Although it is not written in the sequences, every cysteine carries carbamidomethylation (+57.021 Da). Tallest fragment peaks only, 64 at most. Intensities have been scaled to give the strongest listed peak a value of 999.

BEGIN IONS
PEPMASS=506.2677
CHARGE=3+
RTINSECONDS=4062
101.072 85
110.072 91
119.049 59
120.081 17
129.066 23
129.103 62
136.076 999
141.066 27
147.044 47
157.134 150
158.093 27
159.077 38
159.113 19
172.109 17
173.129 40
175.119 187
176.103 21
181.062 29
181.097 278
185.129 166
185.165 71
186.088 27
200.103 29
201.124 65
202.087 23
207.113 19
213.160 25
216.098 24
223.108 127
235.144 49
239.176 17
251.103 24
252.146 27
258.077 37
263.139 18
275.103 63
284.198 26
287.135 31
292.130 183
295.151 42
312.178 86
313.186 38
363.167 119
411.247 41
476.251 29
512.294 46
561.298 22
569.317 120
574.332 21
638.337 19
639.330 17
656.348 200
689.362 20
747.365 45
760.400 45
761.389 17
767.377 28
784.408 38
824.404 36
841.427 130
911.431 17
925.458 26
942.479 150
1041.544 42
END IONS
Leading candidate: YQALVTGQSGTVHR
P(correct): 99%
PTMs: none
Formula: C65H105N21O21
Calculated monoisotopic mass: 1515.7794 Da
Matched intensity: 76%
Bond coverage: 12 of 13
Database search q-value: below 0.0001
Taxon: Bordetella bronchiseptica
Measured neutral mass: 1515.781 Da
Residues whose order the peaks leave open: Y1-Q2
Annotated peaks: y1 (175.119); y2 (312.178); y3 (411.247); y4 (512.294); y5 (569.317); y6 (656.348); y7 (784.408); y8 (841.427); y9 (942.479); y10 (1041.544); b2 (292.130); b3 (363.167); b4 (476.251); y1-17 (158.093); y2-17 (295.151); y6-18 (638.337); y7-17 (767.377); y8-17 (824.404); y9-17 (925.458); b2-17 (275.103); int(TG-18) (141.066); int(AL-28) (157.134); int(TG) (159.077); int(QA-28) (172.109); int(VT-28) (173.129); int(AL) (185.129); int(LV-28) (185.165); int(GQ) (186.088); int(QA) (200.103); int(VT) (201.124); int(LV) (213.160); int(QS) (216.098); int(ALV) (284.198); int(TGQ) (287.135); int(QAL) (313.186); imm. Q (101.072); imm. H (110.072); imm. Y (136.076)

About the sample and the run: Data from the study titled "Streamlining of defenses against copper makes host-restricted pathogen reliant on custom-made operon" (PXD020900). Material from Bordetella bronchiseptica was analysed. Sample details: material: cells; medium: Stainer-Scholte medium. The proteins underwent trypsin digestion. Spectra were acquired on Q Exactive.